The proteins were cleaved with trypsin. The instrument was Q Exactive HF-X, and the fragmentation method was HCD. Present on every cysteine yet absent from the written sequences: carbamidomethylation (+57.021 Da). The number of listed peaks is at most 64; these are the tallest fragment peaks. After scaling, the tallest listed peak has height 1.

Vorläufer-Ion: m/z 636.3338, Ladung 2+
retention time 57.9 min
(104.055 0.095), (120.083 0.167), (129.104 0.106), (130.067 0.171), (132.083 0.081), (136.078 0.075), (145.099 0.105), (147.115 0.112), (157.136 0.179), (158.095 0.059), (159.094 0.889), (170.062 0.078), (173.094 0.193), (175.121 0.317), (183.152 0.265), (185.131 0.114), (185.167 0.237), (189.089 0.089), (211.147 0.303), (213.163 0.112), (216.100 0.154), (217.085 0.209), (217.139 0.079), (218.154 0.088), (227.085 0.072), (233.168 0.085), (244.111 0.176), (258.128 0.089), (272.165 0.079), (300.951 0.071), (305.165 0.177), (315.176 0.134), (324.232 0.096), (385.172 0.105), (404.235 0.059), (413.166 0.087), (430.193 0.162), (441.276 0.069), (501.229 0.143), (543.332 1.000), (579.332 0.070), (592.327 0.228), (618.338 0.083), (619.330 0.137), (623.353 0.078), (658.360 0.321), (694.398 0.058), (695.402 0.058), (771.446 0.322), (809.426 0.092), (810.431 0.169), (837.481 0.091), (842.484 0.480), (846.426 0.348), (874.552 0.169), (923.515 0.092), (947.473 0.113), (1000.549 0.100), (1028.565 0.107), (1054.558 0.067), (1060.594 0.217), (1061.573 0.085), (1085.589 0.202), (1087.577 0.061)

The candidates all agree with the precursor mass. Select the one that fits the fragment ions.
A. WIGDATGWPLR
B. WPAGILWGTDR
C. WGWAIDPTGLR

Answer: C

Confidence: 90%
Peak annotations: 175.121 = y1; 543.332 = y5; 658.360 = y6; 771.446 = y7; 842.484 = y8; 1028.565 = y9; 1085.589 = y10; 244.111 = b2; 430.193 = b3; 501.229 = b4; 158.095 = y1-NH3; 157.136 = internal AI-CO; 185.131 = internal AI; 258.128 = internal WA; 272.165 = internal TGL; 159.094 = W immonium